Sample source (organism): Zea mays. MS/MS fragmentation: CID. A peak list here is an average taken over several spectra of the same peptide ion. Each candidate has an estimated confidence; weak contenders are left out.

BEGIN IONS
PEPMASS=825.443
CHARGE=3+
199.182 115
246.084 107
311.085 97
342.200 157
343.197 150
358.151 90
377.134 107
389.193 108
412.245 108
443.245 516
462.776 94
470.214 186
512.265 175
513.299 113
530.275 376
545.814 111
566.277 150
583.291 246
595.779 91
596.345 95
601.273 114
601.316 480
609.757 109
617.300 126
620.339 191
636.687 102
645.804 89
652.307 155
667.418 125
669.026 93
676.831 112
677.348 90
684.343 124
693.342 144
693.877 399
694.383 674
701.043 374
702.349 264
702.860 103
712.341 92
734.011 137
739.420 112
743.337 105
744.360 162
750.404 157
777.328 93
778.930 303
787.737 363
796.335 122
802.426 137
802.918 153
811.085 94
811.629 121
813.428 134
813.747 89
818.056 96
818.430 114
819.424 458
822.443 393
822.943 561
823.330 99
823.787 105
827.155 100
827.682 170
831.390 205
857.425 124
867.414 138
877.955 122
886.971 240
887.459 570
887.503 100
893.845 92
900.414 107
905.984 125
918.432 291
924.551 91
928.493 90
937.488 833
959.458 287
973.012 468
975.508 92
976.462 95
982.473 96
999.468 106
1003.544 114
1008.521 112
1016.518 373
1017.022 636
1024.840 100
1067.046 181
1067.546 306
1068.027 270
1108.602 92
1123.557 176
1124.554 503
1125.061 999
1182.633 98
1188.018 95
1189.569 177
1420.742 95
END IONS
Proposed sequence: LLDTSATESGLPTTYGSLRPPLGK
Assignment confidence: near certain
Modifications: none; Calculated mass: 2473.3064 Da; Order taken from the database: P12-Y15, G16-L18, P20-K24
Fragment ions:
1125.061  y22(2+) M+1
937.488  y18(2+)
694.383  y13(2+) M+1
1017.022  y20(2+) M+1
822.943  y16(2+) M+1
443.245  b4
1124.554  y22(2+)
601.316  b6
973.012  y19(2+)
819.424  prec-H2O(3+)
693.877  y13(2+)
822.443  y16(2+)
530.275  b5
1016.518  y20(2+)
787.737  y23(3+)
1067.546  y21(2+) M+1
778.930  y15(2+)
918.432  b9
702.349  b7
583.291  b6-H2O
886.971  y17(2+)
831.390  b8
1067.046  y21(2+)
512.265  b5-H2O
342.200  b3
750.404  y14(2+)
813.428  y16-H2O(2+)
667.418  y6
684.343  b7-H2O
877.955  y17-H2O(2+)
199.182  a2
900.414  b9-H2O
982.473  b19(2+)
462.776  y9(2+)
924.551  y9
928.493  y18-H2O(2+)